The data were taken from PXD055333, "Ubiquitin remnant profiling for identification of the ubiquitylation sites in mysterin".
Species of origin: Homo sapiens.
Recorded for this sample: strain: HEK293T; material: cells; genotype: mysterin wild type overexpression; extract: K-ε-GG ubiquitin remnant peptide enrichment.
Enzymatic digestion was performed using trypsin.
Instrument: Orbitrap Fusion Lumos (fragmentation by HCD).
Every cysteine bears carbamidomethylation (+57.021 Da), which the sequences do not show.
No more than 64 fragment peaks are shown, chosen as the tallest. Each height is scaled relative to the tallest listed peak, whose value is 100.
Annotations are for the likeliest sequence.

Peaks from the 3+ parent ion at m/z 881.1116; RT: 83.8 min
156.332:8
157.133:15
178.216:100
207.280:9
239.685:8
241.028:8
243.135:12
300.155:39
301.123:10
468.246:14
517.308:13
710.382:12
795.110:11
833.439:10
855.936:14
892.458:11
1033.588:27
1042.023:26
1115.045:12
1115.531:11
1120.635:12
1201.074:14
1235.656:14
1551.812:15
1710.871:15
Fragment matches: 468.246 y4+; 710.382 y5+ +K[+114.0429]; 1033.588 y8+ +PLL; 517.308 y8++; 1120.635 y9+ +S; 1235.656 y10+ +D; 1115.045 y19++; 300.155 b3+ +AID; 157.133 a2+
Best match: AIDIYEQVGTNAMDSPLLK[+114.0429]YSAK - 90%
Modified residues: a diglycine remnant of ubiquitin on K19
Calculated mass: 2640.3105 Da
Mass error: +0.9 ppm
Matched intensity: 36%
From protein: Alpha-soluble NSF attachment protein (NAPA, P54920)
Residues: 181-203